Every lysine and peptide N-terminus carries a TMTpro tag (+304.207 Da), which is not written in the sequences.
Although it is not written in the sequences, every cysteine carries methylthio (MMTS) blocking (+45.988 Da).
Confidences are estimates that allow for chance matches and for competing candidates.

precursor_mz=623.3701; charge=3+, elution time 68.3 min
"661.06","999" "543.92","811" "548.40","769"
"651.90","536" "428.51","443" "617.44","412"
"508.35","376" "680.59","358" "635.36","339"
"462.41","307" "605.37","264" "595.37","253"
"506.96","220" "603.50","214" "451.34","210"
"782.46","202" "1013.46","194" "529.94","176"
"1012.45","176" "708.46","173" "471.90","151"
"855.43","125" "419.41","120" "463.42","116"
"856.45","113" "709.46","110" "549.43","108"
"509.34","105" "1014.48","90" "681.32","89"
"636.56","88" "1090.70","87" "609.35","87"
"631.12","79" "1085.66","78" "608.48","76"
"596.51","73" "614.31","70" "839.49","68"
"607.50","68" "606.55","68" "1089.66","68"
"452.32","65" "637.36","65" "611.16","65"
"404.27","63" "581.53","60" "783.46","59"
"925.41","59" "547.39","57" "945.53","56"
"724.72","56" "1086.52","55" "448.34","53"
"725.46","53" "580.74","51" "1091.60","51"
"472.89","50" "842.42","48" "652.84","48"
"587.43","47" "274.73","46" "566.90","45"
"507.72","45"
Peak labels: y1+ +K 451.34 | y2+ +P 548.40 | y2++ 274.73 | y3+ +S 635.36 | y4+ +F 782.46 | y5+ +Y 945.53 | y6++ +L 529.94 | b6++ 462.41 | b7++ +Y 543.92 | b9++ +FS 661.06 | b9-H2O++ 651.90 | y1+ isotope 452.32 | y2+ isotope 549.43 | y3+ isotope 636.56 | y4+ isotope 783.46
Call: HLTGPLYFSPK - high, 99%
Modified residues: only the fixed ones
Chemical formula: C77[13C]14H140N16[15N]4O21
Calculated mass: 1867.0853 Da
Cleavages seen: 6 of 10
Taxon: Homo sapiens
Precursor neutral mass: 1867.088 Da

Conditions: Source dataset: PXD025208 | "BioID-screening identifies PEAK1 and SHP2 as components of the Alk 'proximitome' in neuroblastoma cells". Material from Homo sapiens was analysed. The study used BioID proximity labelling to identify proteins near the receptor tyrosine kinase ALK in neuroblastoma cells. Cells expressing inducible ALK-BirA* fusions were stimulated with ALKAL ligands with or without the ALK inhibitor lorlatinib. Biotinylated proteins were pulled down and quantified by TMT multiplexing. Sample conditions: strain: neuroblastoma cell line expressing inducible ALK-BirA*; material: cells; extract: streptavidin pull-down of biotinylated proteins. Digestion of the proteins employed trypsin. Measured on Orbitrap Fusion Lumos (CID). The fragment scans are low resolution (about ±0.5 m/z).